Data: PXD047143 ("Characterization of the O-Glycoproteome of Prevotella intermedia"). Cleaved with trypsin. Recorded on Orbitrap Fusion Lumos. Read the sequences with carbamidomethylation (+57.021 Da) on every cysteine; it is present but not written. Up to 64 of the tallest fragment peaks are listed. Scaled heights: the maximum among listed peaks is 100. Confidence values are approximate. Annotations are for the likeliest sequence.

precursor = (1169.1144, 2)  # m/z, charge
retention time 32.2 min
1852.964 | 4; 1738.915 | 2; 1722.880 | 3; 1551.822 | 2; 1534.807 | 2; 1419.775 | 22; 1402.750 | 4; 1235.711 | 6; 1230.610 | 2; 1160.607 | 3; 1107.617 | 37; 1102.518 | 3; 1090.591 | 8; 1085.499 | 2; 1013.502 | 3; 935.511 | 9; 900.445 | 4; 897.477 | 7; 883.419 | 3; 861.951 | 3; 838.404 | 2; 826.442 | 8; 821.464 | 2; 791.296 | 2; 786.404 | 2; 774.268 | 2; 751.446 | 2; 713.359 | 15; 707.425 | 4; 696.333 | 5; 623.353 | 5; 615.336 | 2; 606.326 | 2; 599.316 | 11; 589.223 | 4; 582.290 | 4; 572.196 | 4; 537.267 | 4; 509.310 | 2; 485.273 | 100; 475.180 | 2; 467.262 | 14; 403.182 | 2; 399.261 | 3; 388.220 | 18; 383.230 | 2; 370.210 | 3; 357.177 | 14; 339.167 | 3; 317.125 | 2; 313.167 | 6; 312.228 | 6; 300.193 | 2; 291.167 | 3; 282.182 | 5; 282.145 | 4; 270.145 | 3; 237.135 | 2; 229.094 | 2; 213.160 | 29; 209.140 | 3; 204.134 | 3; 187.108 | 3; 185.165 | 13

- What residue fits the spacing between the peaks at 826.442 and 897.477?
  The spacing of 71.035 matches alanine (A), whose residue mass is 71.037.

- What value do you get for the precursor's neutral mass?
  From (m/z − 1.00728) × 2 we get 2336.214 Da.

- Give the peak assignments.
  185.165 -> a2+, 187.108 -> y2-NH3+, 204.134 -> y2+, 213.160 -> b2+, 229.094 -> int(NN), 282.145 -> int(PPS), 282.182 -> int(PLA), 291.167 -> y3+, 300.193 -> int(LVS), 312.228 -> b3+, 317.125 -> int(NW(ox)), 339.167 -> int(PPSG), 370.210 -> y4-H2O+, 388.220 -> y4+, 399.261 -> b4+, 403.182 -> int(VSTD), 467.262 -> y5-H2O+, 485.273 -> y5+, 509.310 -> int(PLAIN), 582.290 -> y6-NH3+, 599.316 -> y6+, 615.336 -> b6+, 623.353 -> int(PLAINN), 696.333 -> y7-NH3+, 713.359 -> y7+, 786.404 -> b8+, 826.442 -> y8+, 861.951 -> y16++, 883.419 -> b9-NH3+, 897.477 -> y9+, 900.445 -> b9+, 1013.502 -> y19++, 1085.499 -> b10-NH3+, 1090.591 -> y11-NH3+, 1102.518 -> b10+, 1107.617 -> y11+, 1160.607 -> parent-NH3++, 1230.610 -> b11+, 1235.711 -> y12+, 1419.775 -> y13-H2O+, 1534.807 -> y14-NH3+, 1551.822 -> y14+, 1722.880 -> y16+, 1738.915 -> b16+, 1852.964 -> b17+

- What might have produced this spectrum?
  VLVSTDGNNW(ox)KPLAINNPPSGK (0.90)

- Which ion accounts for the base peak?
  The peak at m/z 485.273 comes from y5+, that is, the last 5 residues (PPSGK), charge 1+.